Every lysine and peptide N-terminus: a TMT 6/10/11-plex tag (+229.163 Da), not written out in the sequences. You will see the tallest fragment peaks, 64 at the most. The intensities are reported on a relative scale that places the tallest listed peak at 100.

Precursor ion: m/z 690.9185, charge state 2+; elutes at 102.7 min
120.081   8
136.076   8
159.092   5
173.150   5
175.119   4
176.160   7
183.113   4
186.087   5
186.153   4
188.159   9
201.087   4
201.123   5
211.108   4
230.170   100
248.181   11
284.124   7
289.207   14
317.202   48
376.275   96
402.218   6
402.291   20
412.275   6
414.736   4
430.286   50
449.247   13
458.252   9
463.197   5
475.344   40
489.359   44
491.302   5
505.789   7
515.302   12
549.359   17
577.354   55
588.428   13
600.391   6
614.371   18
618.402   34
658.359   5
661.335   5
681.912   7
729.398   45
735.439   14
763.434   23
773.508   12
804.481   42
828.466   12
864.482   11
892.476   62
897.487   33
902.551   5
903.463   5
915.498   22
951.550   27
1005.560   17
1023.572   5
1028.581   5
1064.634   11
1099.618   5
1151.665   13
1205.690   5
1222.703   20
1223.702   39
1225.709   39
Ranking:
* SLFWEIK, firm, 99%
Elemental formula: C62[13C]8H107N11[15N]2O15; Calculated mass: 1379.8219 Da; Mass error: +0.4 ppm; Intensity explained: 60%; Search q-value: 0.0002; Protein's organism: Drosophila melanogaster; Order taken from the database: none
Fragment matches: 120.081 is imm(F) | 159.092 is imm(W) | 230.170 is whole tag | 289.207 is a1 | 317.202 is b1 | 376.275 is y1 | 402.291 is a2 | 412.275 is b2-18 | 430.286 is b2 | 463.197 is internal-FWE | 489.359 is y2 | 549.359 is a3 | 577.354 is b3 | 600.391 is y3-18 | 618.402 is y3 | 681.912 is precursor-18^2+ | 735.439 is a4 | 763.434 is b4 | 804.481 is y4 | 864.482 is a5 | 892.476 is b5 | 951.550 is y5 | 1005.560 is b6 | 1064.634 is y6
Probable co-eluting peptide: GDLVDVSLAAEGQIVK (3+), giving 402.218 is b2 | 475.344 is y2 | 515.302 is b3 | 588.428 is y3 | 614.371 is b4 | 729.398 is b5 | 773.508 is y5 | 828.466 is b6 | 902.551 is y6 | 915.498 is b7 | 1028.581 is b8 | 1099.618 is b9

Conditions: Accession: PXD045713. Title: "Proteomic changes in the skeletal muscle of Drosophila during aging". This sample is of Drosophila melanogaster origin. The digesting enzyme was trypsin. Peptides were fragmented with HCD and the spectra were recorded on Orbitrap Fusion.